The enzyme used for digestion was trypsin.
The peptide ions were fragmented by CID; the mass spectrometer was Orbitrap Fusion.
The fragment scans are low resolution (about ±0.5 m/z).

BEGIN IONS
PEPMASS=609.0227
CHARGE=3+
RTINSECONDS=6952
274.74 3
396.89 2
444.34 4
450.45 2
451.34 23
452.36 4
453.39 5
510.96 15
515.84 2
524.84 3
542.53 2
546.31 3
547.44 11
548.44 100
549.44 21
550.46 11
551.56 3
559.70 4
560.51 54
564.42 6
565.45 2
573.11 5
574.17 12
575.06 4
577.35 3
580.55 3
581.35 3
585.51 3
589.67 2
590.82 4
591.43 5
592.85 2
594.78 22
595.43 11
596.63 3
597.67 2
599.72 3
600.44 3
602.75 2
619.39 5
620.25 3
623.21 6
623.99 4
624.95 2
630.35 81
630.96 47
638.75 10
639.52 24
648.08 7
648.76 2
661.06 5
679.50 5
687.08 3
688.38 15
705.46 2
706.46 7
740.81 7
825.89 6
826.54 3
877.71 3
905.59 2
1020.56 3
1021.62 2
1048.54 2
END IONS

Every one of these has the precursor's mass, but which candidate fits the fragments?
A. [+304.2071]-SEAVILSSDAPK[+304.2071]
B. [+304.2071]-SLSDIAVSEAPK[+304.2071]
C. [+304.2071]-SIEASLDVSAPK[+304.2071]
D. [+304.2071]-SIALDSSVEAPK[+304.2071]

Answer: C

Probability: 99%
Fragment assignments: 451.34 y1, 452.36 y1 13C, 510.96 b7^2+, 548.44 y2, 549.44 y2 13C, 560.51 b8^2+, 594.78 b9-H2O^2+, 619.39 y3, 630.35 b10-H2O^2+, 639.52 b10^2+, 661.06 y10^2+, 705.46 b4, 706.46 y4, 905.59 b6, 1020.56 b7, 1021.62 b7 13C